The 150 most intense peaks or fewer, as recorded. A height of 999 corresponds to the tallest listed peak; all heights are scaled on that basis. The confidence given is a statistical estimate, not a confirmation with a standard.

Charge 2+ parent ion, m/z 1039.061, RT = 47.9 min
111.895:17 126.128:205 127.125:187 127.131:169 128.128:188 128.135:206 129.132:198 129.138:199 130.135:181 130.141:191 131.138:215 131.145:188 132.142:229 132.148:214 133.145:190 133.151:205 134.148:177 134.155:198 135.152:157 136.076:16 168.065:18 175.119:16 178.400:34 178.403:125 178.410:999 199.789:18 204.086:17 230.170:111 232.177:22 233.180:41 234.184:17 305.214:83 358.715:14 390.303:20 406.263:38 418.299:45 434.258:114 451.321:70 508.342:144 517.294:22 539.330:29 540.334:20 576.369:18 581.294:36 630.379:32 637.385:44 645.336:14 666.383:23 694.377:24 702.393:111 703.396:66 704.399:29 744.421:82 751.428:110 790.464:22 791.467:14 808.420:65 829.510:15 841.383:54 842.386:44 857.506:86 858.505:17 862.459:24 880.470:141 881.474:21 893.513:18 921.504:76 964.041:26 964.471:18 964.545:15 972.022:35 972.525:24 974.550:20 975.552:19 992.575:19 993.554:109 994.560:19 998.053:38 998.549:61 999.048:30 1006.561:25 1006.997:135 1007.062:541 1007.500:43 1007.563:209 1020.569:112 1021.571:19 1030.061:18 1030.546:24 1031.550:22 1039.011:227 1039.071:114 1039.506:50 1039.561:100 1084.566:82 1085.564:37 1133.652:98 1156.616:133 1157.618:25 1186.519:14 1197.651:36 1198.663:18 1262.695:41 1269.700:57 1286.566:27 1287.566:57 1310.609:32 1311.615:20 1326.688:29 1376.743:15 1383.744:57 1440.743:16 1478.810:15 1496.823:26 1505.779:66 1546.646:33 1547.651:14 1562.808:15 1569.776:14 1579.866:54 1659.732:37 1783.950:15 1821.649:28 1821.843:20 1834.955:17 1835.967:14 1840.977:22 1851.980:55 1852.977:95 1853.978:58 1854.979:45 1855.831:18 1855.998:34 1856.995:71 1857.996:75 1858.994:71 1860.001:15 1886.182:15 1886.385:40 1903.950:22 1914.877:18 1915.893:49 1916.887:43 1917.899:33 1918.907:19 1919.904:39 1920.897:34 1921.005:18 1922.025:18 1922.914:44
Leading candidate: [TMTpro]-EM[Oxidation]LNLYIENEGK[TMTpro]
Confidence: 0.99
Modified residues: a TMTpro tag on the N-terminus, oxidation on M2 and a TMTpro tag on K12 | Formula: C79[13C]14H151N17[15N]4O29S | Calculated mass: 2076.1058 Da | Explained intensity: 61% | Bonds covered: 11 of 11 | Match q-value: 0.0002 | Protein match: Heat shock 70 kDa protein 4 (HSPA4, P34932) | Position in protein: 592-603 | Taxon: Homo sapiens | Observed mass: 2076.107 Da
Annotation: reporter = 126.128, reporter = 127.125, reporter = 127.131, reporter = 128.128, reporter = 128.135, reporter = 129.132, reporter = 129.138, reporter = 130.135, reporter = 130.141, reporter = 131.138, reporter = 131.145, reporter = 132.142, reporter = 132.148, reporter = 133.145, reporter = 133.151, reporter = 134.148, reporter = 134.155, reporter = 135.152, immonium Y = 136.076, tag ion = 305.214, a1 = 406.263, b1 = 434.258, y1 = 451.321, y2 = 508.342, b2-CH4SO = 517.294, b2 = 581.294, b3-CH4SO = 630.379, y3 = 637.385, a3 = 666.383, b3 = 694.377, b4-CH4SO = 744.421, y4 = 751.428, b4 = 808.420, b5-CH4SO = 857.506, b5-CH4SO M+1 = 858.505, y5-H2O = 862.459, y5 = 880.470, y5 M+1 = 881.474, a5 = 893.513, b5 = 921.504, y6 = 993.554, y6 M+1 = 994.560, p-CH4SO^2+ = 1007.062, p-CH4SO^2+ M+1 = 1007.563, b6-CH4SO = 1020.569, b6-CH4SO M+1 = 1021.571, p-H2O^2+ = 1030.061, p-NH3^2+ = 1030.546, b6 = 1084.566, b6 M+1 = 1085.564, b7-CH4SO = 1133.652, y7 = 1156.616, y7 M+1 = 1157.618, b7 = 1197.651, b7 M+1 = 1198.663, b8-CH4SO = 1262.695, y8 = 1269.700, b8 = 1326.688, b9-CH4SO = 1376.743, y9 = 1383.744, b9 = 1440.743, y10-H2O = 1478.810, y10 = 1496.823, b10-CH4SO = 1505.779, b11-CH4SO = 1562.808, b10 = 1569.776, y11-CH4SO = 1579.866

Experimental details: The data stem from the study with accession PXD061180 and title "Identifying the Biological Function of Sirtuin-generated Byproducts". The sample analysed here came from Homo sapiens. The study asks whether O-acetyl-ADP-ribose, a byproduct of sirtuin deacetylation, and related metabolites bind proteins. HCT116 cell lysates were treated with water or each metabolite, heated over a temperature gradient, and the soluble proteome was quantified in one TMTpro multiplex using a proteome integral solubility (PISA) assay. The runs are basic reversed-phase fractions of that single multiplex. Recorded for this sample: strain: HCT116; material: cell lysate; extract: soluble fraction after 48-58 °C heat gradient; multiplexed treatments: water control, O-acetyl-ADP-ribose, ADP-ribose, nicotinamide, NAD, AMP (1 mM each). Protein digestion was performed with trypsin. Tandem mass spectra were obtained on Orbitrap Fusion Lumos by means of HCD fragmentation.